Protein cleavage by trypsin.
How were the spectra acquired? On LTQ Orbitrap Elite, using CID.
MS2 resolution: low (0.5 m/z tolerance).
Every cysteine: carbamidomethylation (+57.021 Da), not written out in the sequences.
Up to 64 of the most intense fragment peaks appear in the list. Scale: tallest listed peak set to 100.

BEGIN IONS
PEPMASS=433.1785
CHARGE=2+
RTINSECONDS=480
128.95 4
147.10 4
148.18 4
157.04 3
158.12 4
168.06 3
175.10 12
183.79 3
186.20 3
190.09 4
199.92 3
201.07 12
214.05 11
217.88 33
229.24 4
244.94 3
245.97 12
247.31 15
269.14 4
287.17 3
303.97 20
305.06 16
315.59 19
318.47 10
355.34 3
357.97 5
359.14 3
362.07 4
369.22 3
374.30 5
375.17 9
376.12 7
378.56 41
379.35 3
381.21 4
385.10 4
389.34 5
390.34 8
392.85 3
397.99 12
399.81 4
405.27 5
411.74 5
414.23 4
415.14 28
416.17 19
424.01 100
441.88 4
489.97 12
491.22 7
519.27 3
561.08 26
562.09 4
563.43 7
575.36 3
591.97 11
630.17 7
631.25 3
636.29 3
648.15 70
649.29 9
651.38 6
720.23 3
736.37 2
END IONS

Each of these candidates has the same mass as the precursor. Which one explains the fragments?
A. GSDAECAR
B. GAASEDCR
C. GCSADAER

C fits best.

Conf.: 0.99
What each peak is:
| m/z | ion |
|---|---|
| 157.04 | y1-H2O |
| 175.10 | y1 |
| 190.09 | a2 |
| 199.92 | b2-H2O |
| 217.88 | b2 |
| 303.97 | y2 |
| 315.59 | y6-H2O^2 |
| 375.17 | y3 |
| 424.01 | precursor-H2O^2 |
| 489.97 | y4 |
| 561.08 | y5 |
| 630.17 | y6-H2O |
| 648.15 | y6 |
| 649.29 | y6 M+1 |